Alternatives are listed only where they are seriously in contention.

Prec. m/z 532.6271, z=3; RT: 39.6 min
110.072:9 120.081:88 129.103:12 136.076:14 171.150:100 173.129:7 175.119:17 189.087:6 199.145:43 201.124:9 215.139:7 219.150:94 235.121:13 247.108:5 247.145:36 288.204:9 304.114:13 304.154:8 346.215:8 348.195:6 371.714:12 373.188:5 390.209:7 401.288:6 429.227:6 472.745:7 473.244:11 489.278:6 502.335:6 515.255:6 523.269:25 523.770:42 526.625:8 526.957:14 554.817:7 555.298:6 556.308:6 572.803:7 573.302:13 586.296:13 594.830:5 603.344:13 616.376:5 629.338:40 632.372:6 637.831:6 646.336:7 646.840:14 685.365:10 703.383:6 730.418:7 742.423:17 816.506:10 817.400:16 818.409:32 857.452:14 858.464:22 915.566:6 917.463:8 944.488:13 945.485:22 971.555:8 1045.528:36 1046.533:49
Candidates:
- QYVPHLQNNTILR (0.99)
Modifications: none
Precursor error: +0.9 ppm
Backbone bonds with an ion: 9 of 12
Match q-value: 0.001
Measured neutral mass: 1594.859 Da
Peak annotations: 110.072 is immonium H; 136.076 is immonium Y; 175.119 is y1; 288.204 is y2; 304.154 is b5-H2O++; 373.188 is b3-H2O; 401.288 is y3; 502.335 is y4; 526.625 is p-H2O+++; 526.957 is p-NH3+++; 554.817 is y9++; 594.830 is y10-NH3++; 603.344 is y10++; 616.376 is y5; 646.336 is b11-NH3++; 730.418 is y6; 971.555 is y8

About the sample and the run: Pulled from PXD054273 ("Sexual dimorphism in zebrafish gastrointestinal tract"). The sample analysed here came from Danio rerio. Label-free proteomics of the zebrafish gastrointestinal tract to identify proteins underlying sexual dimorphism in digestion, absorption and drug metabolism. The sample: material: gastrointestinal tract. Digested with trypsin. The instrument was Q Exactive HF, and the fragmentation method was HCD.